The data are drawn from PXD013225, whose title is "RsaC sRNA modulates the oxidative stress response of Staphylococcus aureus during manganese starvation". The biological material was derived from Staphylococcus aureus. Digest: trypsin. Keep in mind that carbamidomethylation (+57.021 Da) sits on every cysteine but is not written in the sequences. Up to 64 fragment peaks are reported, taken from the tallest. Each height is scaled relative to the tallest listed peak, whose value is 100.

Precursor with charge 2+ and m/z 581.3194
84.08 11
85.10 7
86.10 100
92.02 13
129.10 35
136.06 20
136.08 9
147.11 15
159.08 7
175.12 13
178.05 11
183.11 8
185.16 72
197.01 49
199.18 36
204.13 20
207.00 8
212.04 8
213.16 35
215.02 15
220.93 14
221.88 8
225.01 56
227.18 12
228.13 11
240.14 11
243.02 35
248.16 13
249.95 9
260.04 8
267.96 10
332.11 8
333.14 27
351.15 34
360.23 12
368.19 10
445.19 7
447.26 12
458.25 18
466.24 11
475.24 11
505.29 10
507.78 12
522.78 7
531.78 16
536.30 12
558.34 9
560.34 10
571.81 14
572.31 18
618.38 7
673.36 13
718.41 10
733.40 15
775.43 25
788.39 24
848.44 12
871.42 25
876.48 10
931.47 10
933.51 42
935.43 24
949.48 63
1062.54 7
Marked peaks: y1 (147.11) | y2 (248.16) | y4 (505.29) | y5 (618.38) | y6 (733.40) | y7 (848.44) | y8 (949.48) | y8^2 (475.24) | y9^2 (531.78) | b2 (213.16) | y1-H2O (129.10) | y8-H2O (931.47) | y8-H2O^2 (466.24) | y9-H2O^2 (522.78) | a2 (185.16) | precursor-H2O^2 (572.31) | internal-TDD (332.11) | internal-LTDD (445.19) | immonium K-NH3 (84.08) | immonium L/I (86.10)
Call: VLTDDIEKTK
Certainty: 0.99
Chemical formula: C50H88N12O19; Bonds covered: 8 of 9; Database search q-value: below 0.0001; Precursor neutral mass: 1160.624 Da; Residues the ladder does not order: E7-K8